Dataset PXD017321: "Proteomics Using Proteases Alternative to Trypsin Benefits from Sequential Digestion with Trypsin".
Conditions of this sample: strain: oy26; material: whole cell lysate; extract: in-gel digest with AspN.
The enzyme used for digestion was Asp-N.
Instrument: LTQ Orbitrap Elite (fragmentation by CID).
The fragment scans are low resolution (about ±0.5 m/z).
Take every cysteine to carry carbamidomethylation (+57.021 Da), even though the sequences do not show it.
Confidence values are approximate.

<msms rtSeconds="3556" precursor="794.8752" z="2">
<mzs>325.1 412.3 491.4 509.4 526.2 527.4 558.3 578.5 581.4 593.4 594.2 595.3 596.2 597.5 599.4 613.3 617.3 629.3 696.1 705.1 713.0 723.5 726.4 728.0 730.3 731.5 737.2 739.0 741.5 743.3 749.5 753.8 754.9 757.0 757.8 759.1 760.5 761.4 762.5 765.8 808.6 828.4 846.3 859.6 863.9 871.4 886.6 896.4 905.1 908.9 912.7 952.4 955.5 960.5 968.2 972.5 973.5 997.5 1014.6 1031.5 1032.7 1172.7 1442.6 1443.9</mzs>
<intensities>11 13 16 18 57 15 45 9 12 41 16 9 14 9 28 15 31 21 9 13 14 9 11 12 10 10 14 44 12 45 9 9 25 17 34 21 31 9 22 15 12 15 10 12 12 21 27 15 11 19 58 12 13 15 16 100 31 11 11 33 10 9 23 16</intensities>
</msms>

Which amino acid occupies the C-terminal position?
Glutamine [Q].

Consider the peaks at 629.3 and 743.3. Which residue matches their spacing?
Gap of 114.0 observed, consistent with residue mass 114.0 for asparagine (N).

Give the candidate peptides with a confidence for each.
* SAEETVTQNAPNTVQ, probability 99%

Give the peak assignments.
558.3 -> y5 | 617.3 -> b6 | 629.3 -> y6 | 743.3 -> y7 | 828.4 -> b8-H2O | 846.3 -> b8 | 871.4 -> y8 | 960.5 -> b9 | 972.5 -> y9 | 973.5 -> y9 M+1 | 1031.5 -> b10 | 1032.7 -> b10 M+1 | 1172.7 -> y11 | 1442.6 -> b14

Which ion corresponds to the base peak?
m/z 972.5 is y9: the last 9 residues (TQNAPNTVQ), charge 1+.

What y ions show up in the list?
y5, y6, y7, y8, y9 and y11.

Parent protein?
Single-stranded TG1-3 DNA-binding protein (tcg1, Q9HEQ9), residues 3 to 17.